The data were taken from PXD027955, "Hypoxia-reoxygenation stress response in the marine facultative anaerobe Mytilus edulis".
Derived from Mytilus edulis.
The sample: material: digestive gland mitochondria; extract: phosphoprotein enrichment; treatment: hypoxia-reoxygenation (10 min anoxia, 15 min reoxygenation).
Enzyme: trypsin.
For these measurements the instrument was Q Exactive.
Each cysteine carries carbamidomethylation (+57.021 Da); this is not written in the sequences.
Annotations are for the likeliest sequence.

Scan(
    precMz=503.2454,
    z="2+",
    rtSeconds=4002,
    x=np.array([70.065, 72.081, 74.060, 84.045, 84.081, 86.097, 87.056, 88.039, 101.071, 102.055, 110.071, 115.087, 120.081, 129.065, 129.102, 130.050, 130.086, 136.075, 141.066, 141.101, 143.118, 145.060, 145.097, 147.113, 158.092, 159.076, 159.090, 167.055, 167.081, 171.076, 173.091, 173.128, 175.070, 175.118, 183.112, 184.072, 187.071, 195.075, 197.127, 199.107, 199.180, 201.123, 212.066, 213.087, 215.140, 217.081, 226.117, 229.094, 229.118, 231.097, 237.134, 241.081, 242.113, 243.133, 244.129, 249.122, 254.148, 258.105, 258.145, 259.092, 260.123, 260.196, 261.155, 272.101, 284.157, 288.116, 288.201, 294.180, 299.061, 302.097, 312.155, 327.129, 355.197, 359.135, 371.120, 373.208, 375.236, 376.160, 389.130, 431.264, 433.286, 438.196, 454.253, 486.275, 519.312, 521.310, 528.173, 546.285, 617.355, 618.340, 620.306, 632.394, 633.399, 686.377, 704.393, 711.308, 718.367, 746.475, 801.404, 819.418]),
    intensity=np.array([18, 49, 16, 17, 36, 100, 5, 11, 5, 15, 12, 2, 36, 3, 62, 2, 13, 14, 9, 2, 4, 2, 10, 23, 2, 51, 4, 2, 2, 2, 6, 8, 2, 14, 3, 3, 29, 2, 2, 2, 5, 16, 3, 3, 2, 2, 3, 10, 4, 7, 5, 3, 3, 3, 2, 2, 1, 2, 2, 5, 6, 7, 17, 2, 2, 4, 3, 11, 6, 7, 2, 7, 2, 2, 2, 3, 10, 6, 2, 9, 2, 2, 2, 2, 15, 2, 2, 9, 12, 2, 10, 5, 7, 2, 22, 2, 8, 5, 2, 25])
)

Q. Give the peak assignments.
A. 175.118 -> y1 +R | 288.201 -> y2 +L | 375.236 -> y3 +S | 617.355 -> y5 +LE | 704.393 -> y6 +S | 819.418 -> y7 +D | 187.071 -> b2 +DA | 302.097 -> b3 +D | 389.130 -> b4 +S | 158.092 -> y1-NH3 | 244.129 -> y4-NH3++ | 686.377 -> y6-H2O | 801.404 -> y7-H2O | 371.120 -> b4-H2O | 88.039 -> a1 | 159.076 -> a2 | 84.045 -> imm(E-H2O) | 86.097 -> imm(L/I) | 102.055 -> imm(E)

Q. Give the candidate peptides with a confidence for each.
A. DADSLESLR
Confidence: 99%

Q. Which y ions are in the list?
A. y1, y2, y3, y5, y6 and y7.

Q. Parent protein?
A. ZW10 (MEDL_68820, A0A8S3VM84), residues 208 to 216.

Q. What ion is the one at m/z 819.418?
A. For m/z 819.418, the assignment is y7: the last 7 residues (DSLESLR), charge 1+.

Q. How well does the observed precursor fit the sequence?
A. theoretical_mz=503.2460; error=-1.2 ppm.